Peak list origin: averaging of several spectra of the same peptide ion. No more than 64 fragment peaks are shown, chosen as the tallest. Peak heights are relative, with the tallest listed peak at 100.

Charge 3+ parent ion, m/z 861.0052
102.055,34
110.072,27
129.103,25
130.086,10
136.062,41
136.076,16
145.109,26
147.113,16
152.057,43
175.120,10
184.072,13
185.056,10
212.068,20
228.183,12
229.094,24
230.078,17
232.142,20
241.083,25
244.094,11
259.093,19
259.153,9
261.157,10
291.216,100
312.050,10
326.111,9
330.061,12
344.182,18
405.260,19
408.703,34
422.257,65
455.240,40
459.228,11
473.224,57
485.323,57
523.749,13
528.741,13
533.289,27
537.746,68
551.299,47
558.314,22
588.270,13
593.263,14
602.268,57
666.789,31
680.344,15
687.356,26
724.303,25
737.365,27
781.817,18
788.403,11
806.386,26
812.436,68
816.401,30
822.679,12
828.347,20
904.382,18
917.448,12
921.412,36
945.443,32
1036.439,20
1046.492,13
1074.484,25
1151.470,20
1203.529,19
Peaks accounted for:
ion	m/z
y1	291.22
y2	422.26
y3	551.30
y4	680.34
y5	737.37
b4	558.31
b5	687.36
b5 2+	344.18
b6	816.40
b6 2+	408.70
b7	945.44
b7 2+	473.22
b8	1074.48
b8 2+	537.75
b9	1203.53
b9 2+	602.27
b10 2+	666.79
b11 2+	724.30
b12 2+	781.82
y3-H2O	533.29
y6-H3PO4	806.39
y7-H3PO4	921.41
y8-H3PO4	1036.44
y9-H3PO4	1151.47
b8-H2O 2+	528.74
b9-H2O 2+	593.26
a6	788.40
a7	917.45
a8	1046.49
precursor-H3PO4 3+	828.35
internal EE-H2O	241.08
internal EE	259.09
Imm-E	102.06
whole tag	145.11
Suggested sequence: [+144.1021]-RGAEEEEEEEDDDS[+79.9663]GEEMK[+144.1021] [secure, 99%]
PTMs: an iTRAQ 4-plex tag on the N-terminus, phosphorylation on S14 and an iTRAQ 4-plex tag on K19
Formula: C92[13C]6H154N25[15N]2O50PS
Calculated mass: 2579.9938 Da
Intensity explained: 63%
Order not shown by the fragments: R1-E4, D13-S14

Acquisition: The material is from Plasmodium falciparum. Fragmentation method: HCD.